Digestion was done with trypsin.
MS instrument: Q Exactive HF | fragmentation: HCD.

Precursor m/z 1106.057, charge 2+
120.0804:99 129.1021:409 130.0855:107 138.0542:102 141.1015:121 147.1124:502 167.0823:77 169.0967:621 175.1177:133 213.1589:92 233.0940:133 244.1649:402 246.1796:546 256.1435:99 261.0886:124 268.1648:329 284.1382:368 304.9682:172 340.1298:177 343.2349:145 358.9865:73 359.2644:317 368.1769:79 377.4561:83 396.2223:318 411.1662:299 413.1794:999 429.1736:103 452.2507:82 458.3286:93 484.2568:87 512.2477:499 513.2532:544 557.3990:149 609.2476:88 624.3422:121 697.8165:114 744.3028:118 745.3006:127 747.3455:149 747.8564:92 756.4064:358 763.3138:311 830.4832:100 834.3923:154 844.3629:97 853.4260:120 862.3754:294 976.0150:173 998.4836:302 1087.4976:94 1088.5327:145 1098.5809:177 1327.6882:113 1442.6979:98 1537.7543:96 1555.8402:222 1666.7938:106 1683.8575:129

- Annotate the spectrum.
  147.1124 = y1 +K, 246.1796 = y2 +V, 359.2644 = y3 +I, 458.3286 = y4 +V, 557.3990 = y5 +V, 830.4832 = y8 +GTD, 1098.5809 = y10 +HM, 1327.6882 = y12 +TQ, 1442.6979 = y13 +D, 1555.8402 = y14 +L, 1683.8575 = y15 +Q, 976.0150 = y18(2+) +PAV, 261.0886 = b2 +EM, 429.1736 = b4 +PA, 129.1021 = y1-H2O, 130.0855 = y1-NH3, 340.1298 = b3-H2O, 411.1662 = b4-H2O, 233.0940 = a2, 268.1648 = internal-PAV, 396.2223 = internal-PAVQ

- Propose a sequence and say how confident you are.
  EMPAVQLDTQHMGTDVVIVK
Estimated probability: 0.99

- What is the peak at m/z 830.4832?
  The peak at m/z 830.4832 is the ion y8, which here means the last 8 residues (GTDVVIVK), charge 1+.

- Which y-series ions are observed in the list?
  y1, y2, y3, y4, y5, y8, y10, y12, y13, y14, y15 and y18.

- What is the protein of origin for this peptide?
  SPRY domain-containing protein 7 (Spryd7, Q3TFQ1), residues 24 to 43.

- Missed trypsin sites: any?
  None were missed.